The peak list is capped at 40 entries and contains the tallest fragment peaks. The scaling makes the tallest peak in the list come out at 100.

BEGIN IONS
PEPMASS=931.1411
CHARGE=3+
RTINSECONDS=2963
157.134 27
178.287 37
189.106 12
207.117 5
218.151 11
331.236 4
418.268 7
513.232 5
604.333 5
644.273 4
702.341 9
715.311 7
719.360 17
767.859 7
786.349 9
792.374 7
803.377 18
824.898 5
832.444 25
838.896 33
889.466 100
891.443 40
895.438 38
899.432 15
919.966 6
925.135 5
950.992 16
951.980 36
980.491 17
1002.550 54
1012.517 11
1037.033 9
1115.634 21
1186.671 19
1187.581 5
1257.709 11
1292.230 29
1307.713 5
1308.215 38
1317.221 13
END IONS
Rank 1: GKFMQEAVPEGTGAMAAIIGLDDASIAK (confidence 0.99)
Error: +3.0 ppm
Explained intensity: 70%
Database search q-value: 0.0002
Protein: Malonyl CoA-acyl carrier protein transacylase (fabD, P0AAI9)
Residues: 118-145
Organism: Escherichia coli
Observed mass: 2790.401 Da
Residues whose order the peaks leave open: G1-A7, P9-A14, D23-A24, A27-K28
Annotation: y(2) (218.151); y(3) (331.236); y(4) (418.268); y(6) (604.333); y(7) (719.360); y(8) (832.444); y(9) (889.466); y(10) (1002.550); y(11) (1115.634); y(12) (1186.671); y(13) (1257.709); y(20) 2+ (950.992); b(7) (792.374); b(8) (891.443); b(14) 2+ (702.341); b(15) 2+ (767.859); b(16) 2+ (803.377); b(17) 2+ (838.896); b(18) 2+ (895.438); b(19) 2+ (951.980); b(20) 2+ (980.491); b(21) 2+ (1037.033); b(24) 2+ (1187.581); precursor-H2O 3+ (925.135); internal-PEGTGA (513.232)

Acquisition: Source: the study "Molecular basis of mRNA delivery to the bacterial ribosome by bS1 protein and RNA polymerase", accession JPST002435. The sample is from Escherichia coli. Recorded for this sample: fraction: peptide SEC fraction 6. The digesting enzyme was trypsin. Mass spectrometer Orbitrap Fusion Lumos, fragmentation HCD.